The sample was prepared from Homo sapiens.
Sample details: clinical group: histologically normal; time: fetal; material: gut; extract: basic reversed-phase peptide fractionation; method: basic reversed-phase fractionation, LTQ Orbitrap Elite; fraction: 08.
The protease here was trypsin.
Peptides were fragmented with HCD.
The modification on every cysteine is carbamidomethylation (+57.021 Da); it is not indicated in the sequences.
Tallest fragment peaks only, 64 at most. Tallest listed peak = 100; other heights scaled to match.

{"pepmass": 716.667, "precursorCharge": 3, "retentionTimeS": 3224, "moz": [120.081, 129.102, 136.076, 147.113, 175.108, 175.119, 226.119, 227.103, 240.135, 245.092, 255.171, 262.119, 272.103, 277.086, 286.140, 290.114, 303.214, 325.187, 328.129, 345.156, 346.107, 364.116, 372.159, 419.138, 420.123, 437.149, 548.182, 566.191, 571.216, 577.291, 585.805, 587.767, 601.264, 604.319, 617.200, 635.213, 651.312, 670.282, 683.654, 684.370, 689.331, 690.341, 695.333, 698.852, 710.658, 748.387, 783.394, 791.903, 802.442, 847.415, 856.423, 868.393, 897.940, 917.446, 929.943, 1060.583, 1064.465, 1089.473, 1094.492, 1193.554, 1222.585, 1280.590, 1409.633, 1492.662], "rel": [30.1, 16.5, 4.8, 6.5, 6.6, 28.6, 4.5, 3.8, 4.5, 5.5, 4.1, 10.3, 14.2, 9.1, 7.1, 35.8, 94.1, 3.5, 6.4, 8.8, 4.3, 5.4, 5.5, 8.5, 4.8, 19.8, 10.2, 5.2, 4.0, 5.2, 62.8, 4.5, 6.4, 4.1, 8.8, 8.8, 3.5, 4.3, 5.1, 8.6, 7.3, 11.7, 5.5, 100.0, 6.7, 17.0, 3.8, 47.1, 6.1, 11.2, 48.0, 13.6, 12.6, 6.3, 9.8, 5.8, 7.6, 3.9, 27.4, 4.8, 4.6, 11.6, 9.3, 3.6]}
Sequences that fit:
- [Carbamyl]-N[Deamidated]FMESVPEPRPSEWDKR: 0.99
Explained intensity: 61% | Cleavages seen: 9 of 16 | Organism: Homo sapiens
Fragment ions: y(1) (175.119); y(2) (303.214); y(4) (604.319); y(7) (917.446); y(9)(2+) (585.805); y(11)(2+) (698.852); y(12)(2+) (748.387); y(13)(2+) (791.903); y(14)(2+) (856.423); b(3) (437.149); b(4) (566.191); y(9)-NH3(2+) (577.291); y(11)-NH3(2+) (690.341); y(13)-NH3(2+) (783.394); y(14)-H2O(2+) (847.415); b(3)-H2O (419.138); b(3)-NH3 (420.123); b(4)-H2O (548.182); b(5)-H2O (635.213); precursor-H2O(3+) (710.658); PE internal (227.103); Imm-F (120.081)